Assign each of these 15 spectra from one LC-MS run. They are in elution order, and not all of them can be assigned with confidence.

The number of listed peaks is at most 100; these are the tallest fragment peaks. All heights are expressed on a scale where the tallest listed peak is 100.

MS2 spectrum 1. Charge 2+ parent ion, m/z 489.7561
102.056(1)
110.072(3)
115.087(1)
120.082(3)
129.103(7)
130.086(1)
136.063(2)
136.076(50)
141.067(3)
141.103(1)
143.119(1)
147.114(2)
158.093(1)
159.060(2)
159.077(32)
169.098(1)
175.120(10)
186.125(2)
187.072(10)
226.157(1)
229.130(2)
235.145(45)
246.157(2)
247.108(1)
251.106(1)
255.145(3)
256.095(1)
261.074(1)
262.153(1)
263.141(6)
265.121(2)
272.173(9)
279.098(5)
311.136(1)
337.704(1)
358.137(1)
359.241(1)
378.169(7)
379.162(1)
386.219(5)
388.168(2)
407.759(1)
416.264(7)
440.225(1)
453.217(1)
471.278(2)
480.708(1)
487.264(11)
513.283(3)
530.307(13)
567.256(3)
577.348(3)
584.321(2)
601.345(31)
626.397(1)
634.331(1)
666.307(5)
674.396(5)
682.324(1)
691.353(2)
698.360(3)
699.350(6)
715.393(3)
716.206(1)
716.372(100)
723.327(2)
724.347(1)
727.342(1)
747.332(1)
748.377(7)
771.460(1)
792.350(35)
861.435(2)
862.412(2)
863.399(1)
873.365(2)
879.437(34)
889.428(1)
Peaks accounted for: [(136.076, "immonium Y"), (158.093, "y1-NH3+"), (159.077, "internal DA-CO"), (175.120, "y1+"), (187.072, "internal DA"), (229.130, "y2-NH3+"), (235.145, "a2+"), (246.157, "y2+"), (251.106, "internal YD-CO"), (263.141, "b2+"), (279.098, "internal YD"), (358.137, "internal DANG"), (359.241, "y3+"), (378.169, "b3+"), (416.264, "y4+"), (440.225, "y8++"), (513.283, "y5-NH3+"), (530.307, "y5+"), (584.321, "y6-NH3+"), (601.345, "y6+"), (698.360, "y7-H2O+"), (699.350, "y7-NH3+"), (716.372, "y7+"), (862.412, "y8-NH3+"), (879.437, "y8+")]
Putative peptide: VYDANGLAR, 0.99

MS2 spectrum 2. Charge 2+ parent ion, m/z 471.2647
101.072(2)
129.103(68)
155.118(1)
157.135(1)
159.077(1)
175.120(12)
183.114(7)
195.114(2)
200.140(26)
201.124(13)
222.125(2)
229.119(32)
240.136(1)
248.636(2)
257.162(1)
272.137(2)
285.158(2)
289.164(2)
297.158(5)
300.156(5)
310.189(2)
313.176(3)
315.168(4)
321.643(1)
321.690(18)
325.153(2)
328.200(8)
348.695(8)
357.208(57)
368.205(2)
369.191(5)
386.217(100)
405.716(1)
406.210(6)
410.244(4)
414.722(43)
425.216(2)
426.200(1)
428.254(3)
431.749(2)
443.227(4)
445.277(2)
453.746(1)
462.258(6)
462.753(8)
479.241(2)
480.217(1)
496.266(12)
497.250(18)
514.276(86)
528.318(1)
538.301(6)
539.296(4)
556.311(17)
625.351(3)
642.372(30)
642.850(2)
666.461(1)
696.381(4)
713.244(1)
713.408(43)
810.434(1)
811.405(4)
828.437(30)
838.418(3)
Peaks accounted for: [(101.072, "immonium Q"), (175.120, "y1+"), (200.140, "internal AK"), (201.124, "a2+"), (229.119, "b2+"), (257.162, "internal KQ"), (272.137, "y2-NH3+"), (289.164, "y2+"), (300.156, "b3+"), (313.176, "y5-NH3++"), (315.168, "internal DAK"), (321.690, "y5++"), (328.200, "internal AKQ"), (348.695, "y6-NH3++"), (357.208, "y6++"), (368.205, "y3-H2O+"), (369.191, "y3-NH3+"), (386.217, "y3+"), (405.716, "y7-H2O++"), (406.210, "y7-NH3++"), (410.244, "b4-H2O+"), (414.722, "y7++"), (428.254, "b4+"), (443.227, "internal DAKQ"), (462.258, "precursor-H2O++"), (462.753, "precursor-NH3++"), (496.266, "y4-H2O+"), (497.250, "y4-NH3+"), (514.276, "y4+"), (528.318, "a5+"), (538.301, "b5-H2O+"), (556.311, "b5+"), (625.351, "y5-NH3+"), (642.372, "y5+"), (696.381, "y6-NH3+"), (713.408, "y6+"), (811.405, "y7-NH3+"), (828.437, "y7+")]
Putative peptide: LDAKQPNR, 0.99

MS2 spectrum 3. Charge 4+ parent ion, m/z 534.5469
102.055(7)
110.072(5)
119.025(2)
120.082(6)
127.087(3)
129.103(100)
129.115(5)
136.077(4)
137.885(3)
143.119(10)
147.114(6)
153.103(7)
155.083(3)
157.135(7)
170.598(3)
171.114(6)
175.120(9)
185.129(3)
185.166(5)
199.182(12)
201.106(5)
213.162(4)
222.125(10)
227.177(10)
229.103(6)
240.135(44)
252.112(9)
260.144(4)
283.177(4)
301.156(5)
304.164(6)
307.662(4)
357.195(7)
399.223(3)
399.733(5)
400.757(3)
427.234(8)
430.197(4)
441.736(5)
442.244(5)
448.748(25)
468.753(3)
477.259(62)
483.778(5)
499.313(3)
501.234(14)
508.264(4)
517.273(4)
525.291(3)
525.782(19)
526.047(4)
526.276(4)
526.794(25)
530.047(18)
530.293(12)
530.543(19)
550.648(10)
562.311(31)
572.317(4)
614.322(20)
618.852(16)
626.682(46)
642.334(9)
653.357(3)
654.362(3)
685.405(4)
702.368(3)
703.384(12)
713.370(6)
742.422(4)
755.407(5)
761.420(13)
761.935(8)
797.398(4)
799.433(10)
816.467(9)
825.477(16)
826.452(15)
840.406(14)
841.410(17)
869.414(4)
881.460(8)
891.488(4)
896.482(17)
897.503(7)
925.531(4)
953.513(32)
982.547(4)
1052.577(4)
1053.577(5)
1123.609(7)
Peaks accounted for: [(102.055, "a1+"), (127.087, "internal GP-CO"), (129.103, "y1-H2O+"), (143.119, "internal AV-CO"), (147.114, "y1+"), (155.083, "internal GP"), (157.135, "internal IA-CO"), (171.114, "internal AV"), (185.129, "internal IA"), (185.166, "internal VI-CO"), (201.106, "internal PM-CO"), (213.162, "internal VI"), (229.103, "internal PM"), (240.135, "b2-H2O+"), (260.144, "internal MK"), (283.177, "internal PGK"), (301.156, "y3+"), (307.662, "y6++"), (357.195, "internal KPM"), (399.223, "internal GEVI"), (430.197, "y4+"), (448.748, "y9++"), (468.753, "y10-NH3++"), (477.259, "y10++"), (501.234, "y5+"), (526.794, "y11++"), (530.047, "precursor-H2O++++"), (530.293, "precursor-NH3++++"), (530.543, "precursor-NH3++++ isotope"), (550.648, "y17+++"), (562.311, "y12++"), (614.322, "y6+"), (618.852, "y13++"), (626.682, "y19+++"), (642.334, "internal PMKGEV"), (653.357, "b6-H2O+"), (742.422, "y7+"), (761.420, "b15++"), (799.433, "y8+"), (816.467, "y17-H2O++"), (825.477, "y17++"), (881.460, "b8-H2O+"), (896.482, "y9+"), (953.513, "y10+"), (1052.577, "y11+"), (1053.577, "y11+ isotope"), (1123.609, "y12+")]
Putative peptide: EKPMKGEVIAVGPGKLAED[Dehydrated]GK, 0.80 / EKPMKGEVIAVGPGKLAE[Dehydrated]DGK, 0.05
The peaks do not settle the modification site.

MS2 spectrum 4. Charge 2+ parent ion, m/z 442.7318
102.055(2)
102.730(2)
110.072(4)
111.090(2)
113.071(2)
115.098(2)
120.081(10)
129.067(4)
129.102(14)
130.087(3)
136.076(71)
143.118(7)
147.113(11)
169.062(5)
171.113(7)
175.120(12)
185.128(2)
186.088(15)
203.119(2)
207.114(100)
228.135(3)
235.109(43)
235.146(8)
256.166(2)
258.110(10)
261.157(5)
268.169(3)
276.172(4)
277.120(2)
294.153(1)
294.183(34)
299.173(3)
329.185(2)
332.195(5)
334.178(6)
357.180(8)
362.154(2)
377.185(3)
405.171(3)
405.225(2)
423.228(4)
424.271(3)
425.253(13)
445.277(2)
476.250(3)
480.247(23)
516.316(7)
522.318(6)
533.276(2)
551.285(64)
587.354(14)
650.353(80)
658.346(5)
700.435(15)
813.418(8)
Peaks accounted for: [(102.055, "immonium E"), (120.081, "immonium F"), (129.067, "internal AG"), (129.102, "y1-H2O+"), (130.087, "y1-NH3+"), (136.076, "immonium Y"), (143.118, "internal VA-CO"), (147.113, "y1+"), (171.113, "internal VA"), (207.114, "a2+"), (228.135, "internal VAG"), (235.109, "b2+"), (258.110, "internal AGE"), (276.172, "y2-H2O+"), (277.120, "internal EF"), (294.183, "y2+"), (334.178, "b3+"), (357.180, "internal VAGE"), (423.228, "y3+"), (480.247, "y4+"), (533.276, "y5-H2O+"), (551.285, "y5+"), (650.353, "y6+"), (813.418, "y7+")]
Putative peptide: AYVAGEFK, 0.99

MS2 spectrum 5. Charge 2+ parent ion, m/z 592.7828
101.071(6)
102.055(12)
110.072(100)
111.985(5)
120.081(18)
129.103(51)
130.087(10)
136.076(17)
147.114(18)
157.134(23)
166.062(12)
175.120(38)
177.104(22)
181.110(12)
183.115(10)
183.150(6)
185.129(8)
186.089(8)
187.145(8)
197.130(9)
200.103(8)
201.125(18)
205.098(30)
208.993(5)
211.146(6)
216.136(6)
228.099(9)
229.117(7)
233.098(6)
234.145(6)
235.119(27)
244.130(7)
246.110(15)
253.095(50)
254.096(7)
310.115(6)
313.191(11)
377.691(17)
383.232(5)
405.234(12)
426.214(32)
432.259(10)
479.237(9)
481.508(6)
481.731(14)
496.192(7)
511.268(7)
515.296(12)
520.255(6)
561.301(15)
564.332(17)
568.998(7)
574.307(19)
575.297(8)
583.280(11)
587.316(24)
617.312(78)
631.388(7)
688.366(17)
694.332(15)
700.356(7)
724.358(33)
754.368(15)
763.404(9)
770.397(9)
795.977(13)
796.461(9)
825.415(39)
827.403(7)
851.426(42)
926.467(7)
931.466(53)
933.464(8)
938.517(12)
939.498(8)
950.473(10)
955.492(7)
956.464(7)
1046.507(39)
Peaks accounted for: [(110.072, "immonium H"), (175.120, "y1+"), (253.095, "b2+"), (310.115, "b3+"), (496.192, "b4+"), (583.280, "precursor-H2O++"), (587.316, "y5+"), (688.366, "y6+"), (931.466, "y8+"), (1046.507, "y9+")]
Putative peptide: HDGWTPSIDR at M+1, 0.99

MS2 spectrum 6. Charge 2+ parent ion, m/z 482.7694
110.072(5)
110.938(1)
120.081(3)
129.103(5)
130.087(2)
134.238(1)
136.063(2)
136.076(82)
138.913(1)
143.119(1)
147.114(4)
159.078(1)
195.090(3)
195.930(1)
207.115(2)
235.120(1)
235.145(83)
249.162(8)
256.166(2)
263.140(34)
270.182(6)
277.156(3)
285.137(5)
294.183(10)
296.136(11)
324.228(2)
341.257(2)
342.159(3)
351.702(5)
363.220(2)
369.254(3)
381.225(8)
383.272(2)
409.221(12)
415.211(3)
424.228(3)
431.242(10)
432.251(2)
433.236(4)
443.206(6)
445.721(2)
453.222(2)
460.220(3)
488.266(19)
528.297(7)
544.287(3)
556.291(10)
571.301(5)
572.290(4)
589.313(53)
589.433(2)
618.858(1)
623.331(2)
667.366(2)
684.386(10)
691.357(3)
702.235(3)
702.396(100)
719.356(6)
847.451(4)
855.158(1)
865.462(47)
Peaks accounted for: [(110.072, "immonium H"), (120.081, "immonium F"), (129.103, "y1-H2O+"), (130.087, "y1-NH3+"), (136.076, "immonium Y"), (147.114, "y1+"), (159.078, "internal TG"), (195.090, "internal GH"), (235.145, "a2+"), (263.140, "b2+"), (277.156, "y2-NH3+"), (285.137, "internal HF"), (294.183, "y2+"), (296.136, "internal TGH"), (342.159, "internal GHF"), (351.702, "y6++"), (409.221, "internal LTGH"), (424.228, "y7-H2O++"), (431.242, "y3+"), (433.236, "y7++"), (443.206, "internal TGHF"), (488.266, "y4+"), (571.301, "y5-H2O+"), (572.290, "y5-NH3+"), (589.313, "y5+"), (684.386, "y6-H2O+"), (702.396, "y6+"), (847.451, "y7-H2O+"), (865.462, "y7+")]
Putative peptide: VYLTGHFK, 0.99

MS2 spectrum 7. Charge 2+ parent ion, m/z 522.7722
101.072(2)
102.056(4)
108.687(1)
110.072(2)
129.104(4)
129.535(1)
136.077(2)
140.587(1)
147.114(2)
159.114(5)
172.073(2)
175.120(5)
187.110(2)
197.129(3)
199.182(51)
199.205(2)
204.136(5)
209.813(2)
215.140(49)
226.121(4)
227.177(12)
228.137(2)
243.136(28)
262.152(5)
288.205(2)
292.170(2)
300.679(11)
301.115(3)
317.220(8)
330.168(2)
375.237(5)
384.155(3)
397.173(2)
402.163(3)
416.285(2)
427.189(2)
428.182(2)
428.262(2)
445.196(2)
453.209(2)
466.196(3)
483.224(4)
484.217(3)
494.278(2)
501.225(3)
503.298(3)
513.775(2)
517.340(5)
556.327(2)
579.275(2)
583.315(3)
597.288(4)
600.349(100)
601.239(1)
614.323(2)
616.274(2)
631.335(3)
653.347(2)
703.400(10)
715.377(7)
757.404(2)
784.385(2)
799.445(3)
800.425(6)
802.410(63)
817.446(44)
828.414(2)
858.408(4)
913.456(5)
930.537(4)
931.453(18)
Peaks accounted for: [(101.072, "immonium Q"), (102.056, "immonium E"), (175.120, "y1+"), (215.140, "a2+"), (226.121, "internal PQ"), (243.136, "b2+"), (262.152, "y2+"), (300.679, "y5++"), (330.168, "b3+"), (375.237, "y3+"), (427.189, "b4-H2O+"), (428.182, "internal SDPQ"), (445.196, "b4+"), (503.298, "y4+"), (600.349, "y5+"), (715.377, "y6+"), (802.410, "y7+"), (931.453, "y8+")]
Putative peptide: LESDPQISR, 0.99

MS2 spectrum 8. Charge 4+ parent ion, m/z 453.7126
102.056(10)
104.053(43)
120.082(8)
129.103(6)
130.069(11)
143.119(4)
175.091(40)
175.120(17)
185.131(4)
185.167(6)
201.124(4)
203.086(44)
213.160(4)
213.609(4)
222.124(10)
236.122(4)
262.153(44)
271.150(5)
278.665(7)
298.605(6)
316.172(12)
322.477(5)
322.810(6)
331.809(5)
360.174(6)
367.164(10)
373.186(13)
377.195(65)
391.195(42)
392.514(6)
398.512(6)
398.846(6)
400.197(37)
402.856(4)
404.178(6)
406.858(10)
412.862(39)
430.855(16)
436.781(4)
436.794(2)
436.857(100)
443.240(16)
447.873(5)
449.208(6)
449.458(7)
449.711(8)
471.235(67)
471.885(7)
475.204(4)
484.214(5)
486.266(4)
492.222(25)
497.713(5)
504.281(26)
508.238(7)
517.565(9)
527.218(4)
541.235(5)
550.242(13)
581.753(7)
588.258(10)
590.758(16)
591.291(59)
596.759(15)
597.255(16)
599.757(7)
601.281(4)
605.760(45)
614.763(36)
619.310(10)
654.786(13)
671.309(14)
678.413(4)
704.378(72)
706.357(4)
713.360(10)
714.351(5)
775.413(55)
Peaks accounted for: nothing assigned
Putative peptide: no reliable match

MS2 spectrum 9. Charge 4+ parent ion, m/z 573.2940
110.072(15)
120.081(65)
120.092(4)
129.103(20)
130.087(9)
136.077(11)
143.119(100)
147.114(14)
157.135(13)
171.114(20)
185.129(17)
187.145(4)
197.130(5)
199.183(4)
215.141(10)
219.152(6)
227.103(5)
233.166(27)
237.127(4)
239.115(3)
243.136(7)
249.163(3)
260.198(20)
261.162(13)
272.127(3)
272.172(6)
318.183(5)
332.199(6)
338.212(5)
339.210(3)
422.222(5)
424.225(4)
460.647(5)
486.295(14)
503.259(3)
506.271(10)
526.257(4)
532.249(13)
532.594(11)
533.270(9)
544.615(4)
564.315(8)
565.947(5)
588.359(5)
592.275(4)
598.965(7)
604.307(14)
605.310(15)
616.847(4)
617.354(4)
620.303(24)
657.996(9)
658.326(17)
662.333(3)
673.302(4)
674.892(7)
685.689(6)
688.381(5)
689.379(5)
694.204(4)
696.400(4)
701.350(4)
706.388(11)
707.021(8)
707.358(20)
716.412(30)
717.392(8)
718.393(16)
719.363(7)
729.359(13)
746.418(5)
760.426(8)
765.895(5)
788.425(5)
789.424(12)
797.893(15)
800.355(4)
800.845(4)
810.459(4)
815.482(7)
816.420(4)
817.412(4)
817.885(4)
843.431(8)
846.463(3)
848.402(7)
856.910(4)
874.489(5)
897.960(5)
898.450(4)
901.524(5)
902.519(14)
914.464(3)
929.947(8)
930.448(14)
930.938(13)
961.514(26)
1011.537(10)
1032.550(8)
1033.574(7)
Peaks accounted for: [(110.072, "immonium H"), (120.081, "immonium F"), (129.103, "y1-H2O+"), (130.087, "y1-NH3+"), (136.077, "immonium Y"), (143.119, "a2+"), (147.114, "y1+"), (171.114, "b2+"), (215.141, "internal EL-CO"), (227.103, "internal PE"), (233.166, "internal IF-CO"), (239.115, "internal TH"), (243.136, "internal EL"), (260.198, "y2+"), (261.162, "internal IF"), (318.183, "b3+"), (422.222, "y7++"), (424.225, "internal FIY"), (486.295, "y4+"), (506.271, "y9++"), (565.947, "y15+++"), (620.303, "y16+++"), (657.996, "y17+++"), (658.326, "y17+++ isotope"), (688.381, "y6-H2O+"), (689.379, "y6-H2O+ isotope"), (706.388, "y6+"), (707.021, "y18+++"), (707.358, "y18+++ isotope"), (729.359, "y13++"), (765.895, "y14-CH4SO++"), (797.893, "y14++"), (843.431, "y7+"), (914.464, "y8+"), (929.947, "y16++"), (930.448, "y16++ isotope"), (1011.537, "y9+")]
Putative peptide: GIFIYTHGEM[Oxidation]LPAHGYPELK at M+1, 0.95

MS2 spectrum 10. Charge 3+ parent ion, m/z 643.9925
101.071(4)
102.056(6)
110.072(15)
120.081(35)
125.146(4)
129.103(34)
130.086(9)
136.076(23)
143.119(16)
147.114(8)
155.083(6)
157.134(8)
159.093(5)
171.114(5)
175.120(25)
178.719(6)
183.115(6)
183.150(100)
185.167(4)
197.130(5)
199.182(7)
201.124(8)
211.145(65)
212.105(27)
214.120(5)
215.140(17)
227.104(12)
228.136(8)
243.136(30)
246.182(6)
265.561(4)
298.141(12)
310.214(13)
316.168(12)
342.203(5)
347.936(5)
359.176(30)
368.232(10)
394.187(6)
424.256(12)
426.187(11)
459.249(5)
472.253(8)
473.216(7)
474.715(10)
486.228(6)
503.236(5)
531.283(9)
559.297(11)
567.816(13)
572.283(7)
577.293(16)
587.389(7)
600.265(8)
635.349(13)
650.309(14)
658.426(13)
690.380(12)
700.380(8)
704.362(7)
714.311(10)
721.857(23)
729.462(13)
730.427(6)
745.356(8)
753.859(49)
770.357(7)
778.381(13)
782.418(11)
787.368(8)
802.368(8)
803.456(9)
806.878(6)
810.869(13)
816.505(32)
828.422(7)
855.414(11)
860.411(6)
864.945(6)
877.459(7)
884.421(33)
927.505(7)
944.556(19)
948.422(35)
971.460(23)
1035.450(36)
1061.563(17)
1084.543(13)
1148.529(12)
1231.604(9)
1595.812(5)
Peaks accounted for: [(110.072, "immonium H"), (120.081, "immonium F"), (175.120, "y1+"), (183.115, "internal IS-H2O"), (183.150, "a2+"), (201.124, "internal IS"), (211.145, "b2+"), (212.105, "internal NP"), (214.120, "internal VN"), (227.104, "y3++"), (310.214, "b3+"), (394.187, "y6-CH4SO++"), (424.256, "b4+"), (426.187, "y6++"), (472.253, "internal PNFI"), (473.216, "internal NPNF"), (474.715, "y7++"), (600.265, "y4+"), (635.349, "b6+"), (650.309, "y5-CH4SO+"), (714.311, "y5+"), (721.857, "y12-CH4SO++"), (753.859, "y12++"), (782.418, "b7+"), (787.368, "y6-CH4SO+"), (802.368, "y13-NH3++"), (810.869, "y13++"), (860.411, "y14++"), (884.421, "y7-CH4SO+"), (948.422, "y7+"), (971.460, "y8-CH4SO+"), (1035.450, "y8+"), (1061.563, "b10-H2O+"), (1084.543, "y9-CH4SO+"), (1148.529, "y9+"), (1231.604, "y10-CH4SO+")]
Putative peptide: PIVNPNFISPHNFMM[Oxidation]R, 0.50 / PIVNPNFISPHNFM[Oxidation]MR, 0.50
The peaks do not settle the modification site.

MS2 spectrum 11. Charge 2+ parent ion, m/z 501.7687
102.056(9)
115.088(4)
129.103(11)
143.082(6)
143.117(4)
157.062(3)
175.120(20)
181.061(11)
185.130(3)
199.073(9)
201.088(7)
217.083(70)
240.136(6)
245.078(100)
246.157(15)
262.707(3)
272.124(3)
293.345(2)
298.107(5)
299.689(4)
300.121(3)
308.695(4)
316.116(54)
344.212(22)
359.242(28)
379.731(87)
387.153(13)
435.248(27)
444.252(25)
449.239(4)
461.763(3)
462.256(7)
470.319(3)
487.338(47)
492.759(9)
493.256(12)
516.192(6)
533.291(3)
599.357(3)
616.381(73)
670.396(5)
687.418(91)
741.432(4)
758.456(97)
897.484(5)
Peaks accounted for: [(102.056, "immonium E"), (115.088, "internal AA-CO"), (143.082, "internal AA"), (175.120, "y1+"), (185.130, "internal LA"), (201.088, "internal EA"), (217.083, "a2+"), (245.078, "b2+"), (246.157, "y2+"), (272.124, "internal EAA"), (298.107, "b3-H2O+"), (299.689, "y5-H2O++"), (308.695, "y5++"), (316.116, "b3+"), (344.212, "y6++"), (359.242, "y3+"), (379.731, "y7++"), (387.153, "b4+"), (435.248, "y8-H2O++"), (444.252, "y8++"), (487.338, "y4+"), (492.759, "precursor-H2O++"), (493.256, "precursor-NH3++"), (516.192, "b5+"), (599.357, "y5-NH3+"), (616.381, "y5+"), (670.396, "y6-NH3+"), (687.418, "y6+"), (741.432, "y7-NH3+"), (758.456, "y7+")]
Putative peptide: DEAAEKLAR, 0.99

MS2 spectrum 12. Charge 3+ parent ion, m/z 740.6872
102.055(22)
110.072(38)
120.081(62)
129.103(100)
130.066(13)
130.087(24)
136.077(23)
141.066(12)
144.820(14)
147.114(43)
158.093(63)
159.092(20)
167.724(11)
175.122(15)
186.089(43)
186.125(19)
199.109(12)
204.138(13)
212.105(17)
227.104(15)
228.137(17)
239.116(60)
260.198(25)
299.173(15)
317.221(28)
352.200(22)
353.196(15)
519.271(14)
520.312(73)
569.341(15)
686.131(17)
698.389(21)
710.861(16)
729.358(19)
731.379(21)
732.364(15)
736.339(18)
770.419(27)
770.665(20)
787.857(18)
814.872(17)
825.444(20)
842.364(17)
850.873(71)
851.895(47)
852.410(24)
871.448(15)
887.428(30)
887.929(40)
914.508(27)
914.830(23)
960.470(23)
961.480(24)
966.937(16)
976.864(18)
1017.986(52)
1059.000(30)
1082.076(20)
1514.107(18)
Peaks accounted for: [(120.081, "immonium F"), (129.103, "y1-H2O+"), (130.087, "y1-NH3+"), (136.077, "immonium Y"), (147.114, "y1+"), (158.093, "a2+"), (186.089, "b2+"), (260.198, "y2+"), (520.312, "y4+"), (731.379, "y6-H2O+"), (732.364, "y6-NH3+"), (887.428, "y16++"), (887.929, "y16++ isotope"), (1017.986, "y18++")]
Putative peptide: NANFATAGELSPLFNDPYLK with a calcium ion in place of two protons (+37.947 Da); the site is not settled, 0.40

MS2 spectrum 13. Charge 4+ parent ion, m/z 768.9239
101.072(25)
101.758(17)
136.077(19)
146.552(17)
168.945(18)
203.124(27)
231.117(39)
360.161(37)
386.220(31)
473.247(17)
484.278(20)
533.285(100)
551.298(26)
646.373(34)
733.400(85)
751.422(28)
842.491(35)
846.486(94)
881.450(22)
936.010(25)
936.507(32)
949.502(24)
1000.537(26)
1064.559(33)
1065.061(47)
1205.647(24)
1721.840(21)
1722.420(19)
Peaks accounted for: nothing assigned
Putative peptide: unknown

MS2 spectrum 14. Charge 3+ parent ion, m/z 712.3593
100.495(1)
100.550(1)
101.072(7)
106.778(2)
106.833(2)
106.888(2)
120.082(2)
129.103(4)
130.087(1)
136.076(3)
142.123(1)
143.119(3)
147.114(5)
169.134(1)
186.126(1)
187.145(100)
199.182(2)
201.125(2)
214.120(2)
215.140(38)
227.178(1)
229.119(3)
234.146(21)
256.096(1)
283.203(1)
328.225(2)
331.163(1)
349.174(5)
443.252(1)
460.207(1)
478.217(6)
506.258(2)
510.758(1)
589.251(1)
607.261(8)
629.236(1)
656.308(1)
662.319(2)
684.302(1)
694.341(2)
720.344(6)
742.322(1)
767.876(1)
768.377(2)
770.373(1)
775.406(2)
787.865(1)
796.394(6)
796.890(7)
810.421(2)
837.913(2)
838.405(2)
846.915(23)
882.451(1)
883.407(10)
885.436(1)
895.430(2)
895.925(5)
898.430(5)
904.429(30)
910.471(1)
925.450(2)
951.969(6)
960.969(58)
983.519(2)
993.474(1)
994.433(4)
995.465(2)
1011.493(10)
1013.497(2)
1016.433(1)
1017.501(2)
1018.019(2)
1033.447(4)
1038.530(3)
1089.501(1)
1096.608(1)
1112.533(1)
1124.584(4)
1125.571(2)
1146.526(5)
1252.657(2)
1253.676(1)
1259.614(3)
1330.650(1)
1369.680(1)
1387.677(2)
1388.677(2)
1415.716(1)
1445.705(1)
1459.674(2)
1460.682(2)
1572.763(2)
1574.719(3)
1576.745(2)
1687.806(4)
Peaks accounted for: nothing assigned
Putative peptide: unidentified

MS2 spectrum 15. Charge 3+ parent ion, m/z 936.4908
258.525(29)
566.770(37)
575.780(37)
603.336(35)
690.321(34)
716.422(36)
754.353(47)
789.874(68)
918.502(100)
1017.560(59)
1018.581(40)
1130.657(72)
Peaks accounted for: [(566.770, "b11-H2O++"), (575.780, "b11++"), (603.336, "y5+"), (716.422, "y6+"), (754.353, "b14++"), (789.874, "b15++"), (918.502, "y8+"), (1017.560, "y9+"), (1130.657, "y10+")]
Putative peptide: EEHTPPSTAVTLDEAVLVAMLDDLIK, 0.90

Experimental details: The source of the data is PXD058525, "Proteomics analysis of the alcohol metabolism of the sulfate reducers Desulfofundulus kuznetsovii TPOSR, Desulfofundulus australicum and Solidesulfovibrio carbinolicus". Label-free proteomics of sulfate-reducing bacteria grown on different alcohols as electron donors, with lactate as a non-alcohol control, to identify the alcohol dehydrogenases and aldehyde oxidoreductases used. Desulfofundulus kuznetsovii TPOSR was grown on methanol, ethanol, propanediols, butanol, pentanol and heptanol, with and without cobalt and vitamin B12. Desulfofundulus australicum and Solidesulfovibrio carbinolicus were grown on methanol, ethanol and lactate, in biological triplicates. Conditions of this sample: material: cells; genotype: wild type; treatment: electron donor: methanol; dose: 20 mM; medium: sulfate basal medium with cobalt and vitamin B12; time: mid-exponential phase. The digesting enzyme was trypsin. Fragment spectra were generated by HCD and measured on Orbitrap Exploris 480.